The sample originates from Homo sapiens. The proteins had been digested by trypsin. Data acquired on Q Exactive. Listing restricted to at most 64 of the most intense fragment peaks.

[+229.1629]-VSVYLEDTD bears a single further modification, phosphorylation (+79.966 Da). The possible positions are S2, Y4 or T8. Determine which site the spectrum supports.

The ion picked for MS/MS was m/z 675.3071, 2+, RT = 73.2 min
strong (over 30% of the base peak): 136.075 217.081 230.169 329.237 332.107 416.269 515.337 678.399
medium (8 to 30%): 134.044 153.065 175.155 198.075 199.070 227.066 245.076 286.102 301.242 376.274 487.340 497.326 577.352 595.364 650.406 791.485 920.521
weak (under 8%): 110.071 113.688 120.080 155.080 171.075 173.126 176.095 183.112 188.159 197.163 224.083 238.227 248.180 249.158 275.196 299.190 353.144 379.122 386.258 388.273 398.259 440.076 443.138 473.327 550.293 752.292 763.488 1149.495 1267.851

The modification is assigned to T8: [+229.1629]-VSVYLEDT[+79.9663]D. The fragment evidence, b4 at 678.399, b5 at 791.485 and b6 at 920.521, agrees with T8 but not with Y4. b2 at 416.269, b3 at 515.337 and b4 at 678.399 can be matched with the modification on T8, but not with it on S2.

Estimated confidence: very strong, 99%
Peak assignments: b4 at 678.399; b3 at 515.337; b2 at 416.269; intact tag at 230.169; immonium Y at 136.075; y3-H3PO4 at 332.107; y2-H3PO4 at 217.081; b1 at 329.237; a3 at 487.340; b3-H2O at 497.326; internal ED at 245.076; a4 at 650.406; b5 at 791.485; a1 at 301.242; internal ED-H2O at 227.066; y1 at 134.044; b6 at 920.521; b2-H2O at 398.259; a5 at 763.488; a2 at 388.273